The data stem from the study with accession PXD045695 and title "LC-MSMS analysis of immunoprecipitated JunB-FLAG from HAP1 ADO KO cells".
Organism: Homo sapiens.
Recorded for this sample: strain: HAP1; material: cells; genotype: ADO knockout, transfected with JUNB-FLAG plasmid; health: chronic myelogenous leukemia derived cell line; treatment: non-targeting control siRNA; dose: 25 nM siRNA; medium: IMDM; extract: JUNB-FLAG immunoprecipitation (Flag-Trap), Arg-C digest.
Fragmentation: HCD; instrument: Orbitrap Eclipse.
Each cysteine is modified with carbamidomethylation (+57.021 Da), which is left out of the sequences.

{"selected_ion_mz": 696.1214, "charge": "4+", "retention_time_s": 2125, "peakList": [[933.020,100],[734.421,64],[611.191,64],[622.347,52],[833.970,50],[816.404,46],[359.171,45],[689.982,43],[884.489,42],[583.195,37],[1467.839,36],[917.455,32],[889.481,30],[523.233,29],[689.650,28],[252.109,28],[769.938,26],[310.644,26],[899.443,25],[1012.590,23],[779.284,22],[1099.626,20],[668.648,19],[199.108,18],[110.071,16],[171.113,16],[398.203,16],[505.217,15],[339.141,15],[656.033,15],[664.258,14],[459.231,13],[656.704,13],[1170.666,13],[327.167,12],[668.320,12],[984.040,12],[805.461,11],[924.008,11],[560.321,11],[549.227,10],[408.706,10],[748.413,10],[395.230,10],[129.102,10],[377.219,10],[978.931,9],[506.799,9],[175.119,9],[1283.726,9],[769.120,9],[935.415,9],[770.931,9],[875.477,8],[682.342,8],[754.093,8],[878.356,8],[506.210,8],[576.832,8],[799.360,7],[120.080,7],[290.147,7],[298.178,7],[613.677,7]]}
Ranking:
  NHSPSPPVTPTGAAPSLASPKQVGSIQR [99%]
Formula: C120H197N37O39 | Calculated mass: 2780.4569 Da | Error: -0.2 ppm | Intensity explained: 68% | Protein: NHS-like protein 1 (NHSL1, Q5SYE7) | Species: Homo sapiens | Observed mass: 2780.456 Da | Residues the ladder does not order: N1-H2, P4-S5, P15-S16, P20-V23, G24-Q27
Ion assignments: 175.119 [y1] | 560.321 [y5] | 1012.590 [y9] | 506.799 [y9²⁺] | 1099.626 [y10] | 1170.666 [y11] | 1283.726 [y12] | 1467.839 [y14] | 734.421 [y14²⁺] | 769.938 [y15²⁺] | 805.461 [y16²⁺] | 833.970 [y17²⁺] | 884.489 [y18²⁺] | 933.020 [y19²⁺] | 622.347 [y19³⁺] | 656.033 [y20³⁺] | 252.109 [b2] | 339.141 [b3] | 523.233 [b5] | 310.644 [b6²⁺] | 359.171 [b7²⁺] | 816.404 [b8] | 408.706 [b8²⁺] | 917.455 [b9] | 459.231 [b9²⁺] | 576.832 [y11-H2O²⁺] | 875.477 [y18-H2O²⁺] | 924.008 [y19-H2O²⁺] | 505.217 [b5-H2O] | 899.443 [b9-H2O] | 171.113 [int TP-CO] | 199.108 [int TP] | 298.178 [int PVT] | 327.167 [int PTGA] | 395.230 [int PPVT] | 398.203 [int PTGAA] | 110.071 [imm H]